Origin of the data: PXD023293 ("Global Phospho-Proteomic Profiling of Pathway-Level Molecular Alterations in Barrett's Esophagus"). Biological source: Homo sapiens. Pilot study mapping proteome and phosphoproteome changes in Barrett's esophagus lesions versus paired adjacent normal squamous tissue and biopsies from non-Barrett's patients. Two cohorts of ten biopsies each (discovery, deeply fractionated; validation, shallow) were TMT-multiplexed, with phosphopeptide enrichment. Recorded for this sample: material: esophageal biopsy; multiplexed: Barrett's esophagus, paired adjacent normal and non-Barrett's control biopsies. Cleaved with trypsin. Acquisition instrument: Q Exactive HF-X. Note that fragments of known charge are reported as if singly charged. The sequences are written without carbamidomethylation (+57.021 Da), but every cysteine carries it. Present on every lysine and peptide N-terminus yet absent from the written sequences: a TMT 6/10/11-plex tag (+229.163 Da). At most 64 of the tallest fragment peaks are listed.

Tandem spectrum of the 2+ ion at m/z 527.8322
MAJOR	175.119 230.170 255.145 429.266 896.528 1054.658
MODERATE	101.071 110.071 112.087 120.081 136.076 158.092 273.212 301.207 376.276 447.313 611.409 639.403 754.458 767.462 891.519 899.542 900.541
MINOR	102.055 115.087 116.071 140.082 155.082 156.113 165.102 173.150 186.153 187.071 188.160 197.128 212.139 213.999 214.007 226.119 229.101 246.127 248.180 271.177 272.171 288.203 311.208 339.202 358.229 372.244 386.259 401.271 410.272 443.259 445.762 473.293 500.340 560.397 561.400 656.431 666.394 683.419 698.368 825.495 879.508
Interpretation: AAGPLQLR [firm, 98%]
Elemental formula: C44[13C]4H84N13[15N]O12; Calculated mass: 1053.6498 Da; Share of listed intensity explained: 52%; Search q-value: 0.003; Source protein: Proteasome subunit beta type-1 (PSMB1, P20618); Protein positions: 22-29; Taxon: Homo sapiens; Neutral mass: 1053.650 Da; Residues whose order the peaks leave open: P4-L5
Fragment matches: 101.07 [Imm-Q]; 112.09 [Imm-R-NH3]; 158.09 [y1-NH3]; 175.12 [y1]; 226.12 [internal-AGP]; 230.17 [cleaved tag]; 271.18 [y2-NH3]; 273.21 [a1]; 288.20 [y2]; 301.21 [b1]; 339.20 [internal-PLQ]; 372.24 [b2]; 401.27 [a3]; 429.27 [b3]; 611.41 [a5]; 639.40 [b5]; 666.39 [y6-NH3]; 683.42 [y6]; 754.46 [y7]; 767.46 [b6]; 1054.66 [precursor]